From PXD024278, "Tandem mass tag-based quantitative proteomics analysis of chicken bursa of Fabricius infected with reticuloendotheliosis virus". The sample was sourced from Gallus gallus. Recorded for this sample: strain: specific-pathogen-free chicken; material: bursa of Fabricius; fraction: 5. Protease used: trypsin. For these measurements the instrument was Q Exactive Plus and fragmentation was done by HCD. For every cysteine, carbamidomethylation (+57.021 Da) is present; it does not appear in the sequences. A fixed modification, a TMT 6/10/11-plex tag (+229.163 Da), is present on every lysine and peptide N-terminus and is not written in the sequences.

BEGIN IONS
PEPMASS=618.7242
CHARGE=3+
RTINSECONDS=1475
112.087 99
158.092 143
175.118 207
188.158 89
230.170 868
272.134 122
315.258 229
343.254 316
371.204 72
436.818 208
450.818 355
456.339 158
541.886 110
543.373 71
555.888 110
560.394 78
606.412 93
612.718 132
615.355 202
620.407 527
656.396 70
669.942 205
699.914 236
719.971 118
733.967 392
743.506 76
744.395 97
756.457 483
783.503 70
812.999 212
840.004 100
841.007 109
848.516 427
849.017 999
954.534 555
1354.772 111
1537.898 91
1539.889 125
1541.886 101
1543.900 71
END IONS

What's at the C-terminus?
R (arginine).

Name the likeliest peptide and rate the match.
1) ILSKPIEVQVGGR | confident, 99%

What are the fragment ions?
intact tag at 230.170, y9 at 954.534, b7++ at 620.407, y12++ at 756.457, b9++ at 733.967, b4++ at 450.818, b1 at 343.254, y11++ at 699.914, a1 at 315.258, y1 at 175.118, b8++ at 669.942, y6 at 615.355, b2 at 456.339, y1-NH3 at 158.092, precursor-H2O+++ at 612.718, y3-NH3 at 272.134, b6++ at 555.888, immonium R-NH3 at 112.087, y7 at 744.395, y4-NH3 at 371.204, b3 at 543.373, y10++ at 656.396, b10++ at 783.503

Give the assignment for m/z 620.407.
That's b7++ at m/z 620.407, in other words the first 7 residues (ILSKPIE), charge 2+.